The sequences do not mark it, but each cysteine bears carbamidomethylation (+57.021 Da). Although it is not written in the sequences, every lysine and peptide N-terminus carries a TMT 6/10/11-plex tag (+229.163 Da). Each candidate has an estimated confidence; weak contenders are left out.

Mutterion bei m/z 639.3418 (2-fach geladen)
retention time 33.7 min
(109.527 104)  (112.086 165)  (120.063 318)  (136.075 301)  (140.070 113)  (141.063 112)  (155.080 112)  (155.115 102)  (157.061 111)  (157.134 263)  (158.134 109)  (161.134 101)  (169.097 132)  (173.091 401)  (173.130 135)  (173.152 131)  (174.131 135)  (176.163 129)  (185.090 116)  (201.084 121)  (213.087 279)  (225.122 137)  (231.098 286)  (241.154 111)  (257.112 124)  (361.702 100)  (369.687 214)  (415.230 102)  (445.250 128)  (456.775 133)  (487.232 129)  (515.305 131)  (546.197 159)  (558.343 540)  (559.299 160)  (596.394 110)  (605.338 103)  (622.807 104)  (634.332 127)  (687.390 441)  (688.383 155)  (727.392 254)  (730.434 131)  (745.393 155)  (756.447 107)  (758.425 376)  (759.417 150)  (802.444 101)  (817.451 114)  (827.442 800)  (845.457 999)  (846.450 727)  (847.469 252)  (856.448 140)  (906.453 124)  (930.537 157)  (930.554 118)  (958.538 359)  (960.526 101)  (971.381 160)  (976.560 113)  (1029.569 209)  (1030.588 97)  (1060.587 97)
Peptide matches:
1. QSLEASLAET: very strong
Theoretical neutral mass: 1276.6714 Da; Mass error: -1.8 ppm; Matched intensity: 34%; Measured neutral mass: 1276.669 Da; Order not fixed by the main ion series: Q1-L3
Fragment annotation:
  120.06 y1
  558.34 b3
  687.39 b4
  758.43 b5
  845.46 b6
  958.54 b7
  1029.57 b8
  231.10 y2-H2O
  827.44 b6-H2O

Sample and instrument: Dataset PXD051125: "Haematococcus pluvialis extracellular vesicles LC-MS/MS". The study profiles the proteins of extracellular vesicles isolated from the culture medium of the microalga Haematococcus pluvialis at three growth stages (green vegetative motile, green nonmotile, red nonmotile cyst), grown under high light and sodium acetate stress. Two biological replicates per stage were TMT-labelled, pooled, and fractionated by HPLC before LC-MS/MS. Sample conditions: organism: Haematococcus pluvialis; material: extracellular vesicles from culture medium; treatment: high light (350 µmol/m2/s) and sodium acetate (45 mM) stress; extract: exosome protein extraction kit, tryptic peptides; method: TMT labelling, HPLC fractionation, LC-MS/MS. Enzyme used for proteolysis: trypsin.